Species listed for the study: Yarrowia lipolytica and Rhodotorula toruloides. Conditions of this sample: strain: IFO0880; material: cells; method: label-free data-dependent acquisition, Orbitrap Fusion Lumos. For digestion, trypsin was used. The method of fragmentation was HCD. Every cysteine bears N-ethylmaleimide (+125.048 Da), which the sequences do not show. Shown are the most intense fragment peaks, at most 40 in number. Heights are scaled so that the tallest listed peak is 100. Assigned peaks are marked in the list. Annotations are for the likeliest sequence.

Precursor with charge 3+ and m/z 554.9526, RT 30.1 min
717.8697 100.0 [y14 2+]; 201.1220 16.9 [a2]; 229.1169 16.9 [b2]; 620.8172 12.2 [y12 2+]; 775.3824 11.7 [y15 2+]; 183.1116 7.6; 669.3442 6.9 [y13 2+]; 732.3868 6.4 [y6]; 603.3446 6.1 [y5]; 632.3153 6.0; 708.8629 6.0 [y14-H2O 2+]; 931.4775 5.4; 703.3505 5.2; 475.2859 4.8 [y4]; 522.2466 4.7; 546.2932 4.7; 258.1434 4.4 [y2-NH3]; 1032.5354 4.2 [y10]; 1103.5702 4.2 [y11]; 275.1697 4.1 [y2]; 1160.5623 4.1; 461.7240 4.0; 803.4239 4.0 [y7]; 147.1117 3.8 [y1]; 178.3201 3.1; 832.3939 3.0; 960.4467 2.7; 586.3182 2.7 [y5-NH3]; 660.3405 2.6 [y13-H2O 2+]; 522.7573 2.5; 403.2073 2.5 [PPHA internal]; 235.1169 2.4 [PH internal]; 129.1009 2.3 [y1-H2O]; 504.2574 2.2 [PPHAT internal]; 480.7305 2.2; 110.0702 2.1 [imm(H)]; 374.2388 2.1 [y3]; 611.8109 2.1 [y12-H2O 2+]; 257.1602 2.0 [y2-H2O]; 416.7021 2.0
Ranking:
- IDPPHATGAAEQTVQK, probability 99%
Modifications: none
Chemical formula: C71H115N21O25
Mass error: -0.8 ppm
Bond coverage: 13 of 15
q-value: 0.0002
Observed mass: 1661.836 Da